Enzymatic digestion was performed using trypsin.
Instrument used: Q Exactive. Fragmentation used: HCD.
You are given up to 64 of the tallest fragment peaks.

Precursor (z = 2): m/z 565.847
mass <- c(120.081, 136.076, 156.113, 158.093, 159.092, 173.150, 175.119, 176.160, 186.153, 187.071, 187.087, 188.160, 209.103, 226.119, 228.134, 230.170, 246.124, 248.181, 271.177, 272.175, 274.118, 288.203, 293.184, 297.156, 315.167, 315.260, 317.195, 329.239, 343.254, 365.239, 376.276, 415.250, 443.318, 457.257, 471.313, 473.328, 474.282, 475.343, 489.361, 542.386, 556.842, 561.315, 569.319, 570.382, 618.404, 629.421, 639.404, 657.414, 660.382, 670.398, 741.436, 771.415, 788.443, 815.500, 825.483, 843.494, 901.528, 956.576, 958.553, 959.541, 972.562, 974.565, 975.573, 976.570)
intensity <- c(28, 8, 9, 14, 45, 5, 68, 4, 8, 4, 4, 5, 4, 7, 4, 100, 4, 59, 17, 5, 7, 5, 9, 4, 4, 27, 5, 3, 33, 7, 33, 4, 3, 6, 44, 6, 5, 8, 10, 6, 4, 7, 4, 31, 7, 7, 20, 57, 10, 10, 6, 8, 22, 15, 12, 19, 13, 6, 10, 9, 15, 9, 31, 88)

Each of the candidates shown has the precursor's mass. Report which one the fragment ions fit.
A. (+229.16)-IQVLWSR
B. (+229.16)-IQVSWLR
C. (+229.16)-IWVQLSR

Choice B ((+229.16)-IQVSWLR). Matched ions (b and y): 8 for A, 12 for B and 4 for C.

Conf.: very high, 99%
Ions assigned:
m/z 175.119: y1+
m/z 288.203: y2+
m/z 474.282: y3+
m/z 561.315: y4+
m/z 660.382: y5+
m/z 788.443: y6+
m/z 343.254: b1+
m/z 471.313: b2+
m/z 570.382: b3+
m/z 657.414: b4+
m/z 843.494: b5+
m/z 956.576: b6+
m/z 158.093: y1-NH3+
m/z 271.177: y2-NH3+
m/z 457.257: y3-NH3+
m/z 771.415: y6-NH3+
m/z 639.404: b4-H2O+
m/z 825.483: b5-H2O+
m/z 315.260: a1+
m/z 443.318: a2+
m/z 542.386: a3+
m/z 629.421: a4+
m/z 815.500: a5+
m/z 556.842: precursor-H2O++
m/z 228.134: internal QV
m/z 246.124: internal SW-CO
m/z 274.118: internal SW
m/z 297.156: internal QVS-H2O
m/z 315.167: internal QVS
m/z 159.092: immonium W
m/z 230.170: whole tag